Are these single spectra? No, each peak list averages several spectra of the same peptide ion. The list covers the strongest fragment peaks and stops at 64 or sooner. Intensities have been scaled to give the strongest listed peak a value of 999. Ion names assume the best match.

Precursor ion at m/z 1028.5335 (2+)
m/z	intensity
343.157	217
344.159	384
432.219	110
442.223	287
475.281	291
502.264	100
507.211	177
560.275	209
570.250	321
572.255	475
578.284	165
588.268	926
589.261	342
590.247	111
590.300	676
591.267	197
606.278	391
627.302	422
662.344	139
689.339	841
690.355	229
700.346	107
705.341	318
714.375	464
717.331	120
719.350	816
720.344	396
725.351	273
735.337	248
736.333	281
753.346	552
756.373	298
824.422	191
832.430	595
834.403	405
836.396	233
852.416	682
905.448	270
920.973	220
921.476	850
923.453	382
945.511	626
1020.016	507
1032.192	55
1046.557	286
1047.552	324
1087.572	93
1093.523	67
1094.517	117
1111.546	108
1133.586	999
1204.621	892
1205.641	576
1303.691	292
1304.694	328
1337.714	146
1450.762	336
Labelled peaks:
m/z 475.281: y5
m/z 590.300: y6 +N[+0.9840]
m/z 719.350: y7 +E
m/z 832.430: y8 +L
m/z 945.511: y9 +L
m/z 1046.557: y10 +T
m/z 1133.586: y11 +S
m/z 1204.621: y12 +A
m/z 1303.691: y13 +V
m/z 1450.762: y14 +F
m/z 507.211: b5
m/z 606.278: b6 +V
m/z 753.346: b7 +F
m/z 852.416: b8 +V
m/z 923.453: b9 +A
m/z 588.268: b6-H2O
m/z 735.337: b7-H2O
m/z 834.403: b8-H2O
m/z 905.448: b9-H2O
m/z 1093.523: b11-H2O
m/z 578.284: a6
m/z 725.351: a7
m/z 824.422: a8
m/z 1020.016: prec-NH3(2+)
m/z 589.261: b6-H2O M+1
m/z 720.344: y7 M+1
m/z 1047.552: y10 M+1
m/z 1205.641: y12 M+1
m/z 1304.694: y13 M+1
Proposed peptide: FGQSSVFVASTLLEN[+0.9840]GGTLK 99%
Mods: deamidation on N15
Molecular formula: C92H146N22O31
Calculated mass: 2055.0524 Da
Matched intensity: 64%
Bonds covered: 11 of 19
Order not fixed by the main ion series: F1-S5, G16-K20

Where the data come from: Derived from Zea mays. Fragmentation = CID.